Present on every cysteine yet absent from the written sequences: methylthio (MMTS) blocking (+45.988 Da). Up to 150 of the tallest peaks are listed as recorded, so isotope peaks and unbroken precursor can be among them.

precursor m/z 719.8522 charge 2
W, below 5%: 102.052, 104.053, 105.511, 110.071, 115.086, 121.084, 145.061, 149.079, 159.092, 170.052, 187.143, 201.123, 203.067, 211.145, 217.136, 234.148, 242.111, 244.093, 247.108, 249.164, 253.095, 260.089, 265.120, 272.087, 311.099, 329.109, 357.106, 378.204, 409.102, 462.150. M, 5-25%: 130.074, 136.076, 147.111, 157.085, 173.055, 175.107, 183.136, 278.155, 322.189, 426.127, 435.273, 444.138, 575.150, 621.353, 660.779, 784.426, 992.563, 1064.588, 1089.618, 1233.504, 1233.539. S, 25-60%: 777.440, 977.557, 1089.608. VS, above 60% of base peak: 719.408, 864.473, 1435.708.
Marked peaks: 145.061 a2 | 159.092 imm W | 173.055 b2 | 201.123 int. SI | 203.067 int. DS | 260.089 a3 | 322.189 y2 | 357.106 b4-H2O | 435.273 y3 | 444.138 b5-H2O | 462.150 b5 | 621.353 y4 | 777.440 y6 | 864.473 y7 | 977.557 y8 | 1064.588 y9
ID: DGDSSISGVWLFR
P(correct): 0.99
Theoretical neutral mass: 1437.6888 Da | Share of listed intensity explained: 36% | Bonds covered: 8 of 12 | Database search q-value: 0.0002 | Measured neutral mass: 1437.690 Da | Order not shown by the fragments: D1-G2, D3-S4, G8-V9, F12-R13

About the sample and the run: Organism(s): Acipenser baerii. Egg proteins extracted in urea/CHAPS lysis buffer; FASP digestion with TCEP/MMTS and trypsin; Evosep One 88 min gradient on C18 AQ column; Orbitrap Exploris 480 data-dependent acquisition, top 40, HCD NCE 30%. The peptides result from digestion with trypsin. Run on Orbitrap Exploris 480.